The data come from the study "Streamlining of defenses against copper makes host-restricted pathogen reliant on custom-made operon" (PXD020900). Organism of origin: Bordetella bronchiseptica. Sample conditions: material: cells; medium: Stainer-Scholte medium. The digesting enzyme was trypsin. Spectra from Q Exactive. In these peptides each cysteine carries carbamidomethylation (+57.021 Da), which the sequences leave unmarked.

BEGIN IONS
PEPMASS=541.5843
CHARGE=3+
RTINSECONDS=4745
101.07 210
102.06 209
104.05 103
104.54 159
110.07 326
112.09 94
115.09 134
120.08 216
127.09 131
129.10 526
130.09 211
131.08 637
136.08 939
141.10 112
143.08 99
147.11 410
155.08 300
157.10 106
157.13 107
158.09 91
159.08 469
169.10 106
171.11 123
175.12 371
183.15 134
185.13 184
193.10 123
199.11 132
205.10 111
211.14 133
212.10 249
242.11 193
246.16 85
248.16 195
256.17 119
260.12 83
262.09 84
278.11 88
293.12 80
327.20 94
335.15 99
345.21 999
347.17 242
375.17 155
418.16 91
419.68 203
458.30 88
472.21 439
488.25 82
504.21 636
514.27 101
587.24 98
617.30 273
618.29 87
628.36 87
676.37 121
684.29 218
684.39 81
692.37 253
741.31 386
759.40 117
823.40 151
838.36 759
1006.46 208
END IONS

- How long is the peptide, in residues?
  Residue count: 15.

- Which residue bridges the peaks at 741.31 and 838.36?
  The spacing of 97.05 matches proline (P), whose residue mass is 97.05.

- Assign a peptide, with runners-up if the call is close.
  LPGGYEPAPGPDHCR
Confidence: high, 99%
Also possible: -

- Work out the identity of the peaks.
  102.06 (imm E), 110.07 (imm H), 112.09 (imm R-NH3), 136.08 (imm Y), 158.09 (y1-NH3), 175.12 (y1), 183.15 (a2), 211.14 (b2), 212.10 (internal PGG), 278.11 (internal GGY), 335.15 (y2), 375.17 (internal PGGY), 419.68 (y7^2), 472.21 (y3), 488.25 (b5), 504.21 (internal PGGYE), 587.24 (y4), 617.30 (b6), 684.29 (y5), 741.31 (y6), 838.36 (y7), 1006.46 (y9)
Likely also present: SATM[+15.9949]SMIPTK, charge 2, m/z 541.76; its peaks: 147.11 (y1), 159.08 (b2), 248.16 (y2), 260.12 (b3), 345.21 (y3), 458.30 (y4), 676.37 (y6), 823.40 (y7)